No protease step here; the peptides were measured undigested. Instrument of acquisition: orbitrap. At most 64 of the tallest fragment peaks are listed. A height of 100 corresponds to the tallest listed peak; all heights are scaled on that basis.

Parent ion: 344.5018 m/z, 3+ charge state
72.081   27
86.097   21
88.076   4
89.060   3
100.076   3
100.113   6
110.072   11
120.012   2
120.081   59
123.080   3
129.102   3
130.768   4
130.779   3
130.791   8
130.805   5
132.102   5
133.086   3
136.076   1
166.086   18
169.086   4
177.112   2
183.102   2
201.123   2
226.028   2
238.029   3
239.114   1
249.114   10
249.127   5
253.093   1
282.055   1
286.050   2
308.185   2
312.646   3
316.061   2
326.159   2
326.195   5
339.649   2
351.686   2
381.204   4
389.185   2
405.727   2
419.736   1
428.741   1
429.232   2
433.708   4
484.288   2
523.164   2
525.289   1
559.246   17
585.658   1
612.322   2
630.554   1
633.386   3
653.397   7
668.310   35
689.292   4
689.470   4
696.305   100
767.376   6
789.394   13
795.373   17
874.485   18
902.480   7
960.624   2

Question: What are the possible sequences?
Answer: TRADDHVAF, probability 95%

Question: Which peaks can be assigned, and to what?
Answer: imm. V = 72.081; imm. H = 110.072; imm. F = 120.081; y1 = 166.086; internal DH = 253.093; b6-H2O(2+) = 339.649; b7-H2O(2+) = 389.185; b8(2+) = 433.708; b5 = 559.246; a6 = 668.310; b6 = 696.305; a7 = 767.376; b7 = 795.373

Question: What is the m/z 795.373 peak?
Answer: What appears at m/z 795.373 is b7, namely the first 7 residues (TRADDHV), charge 1+.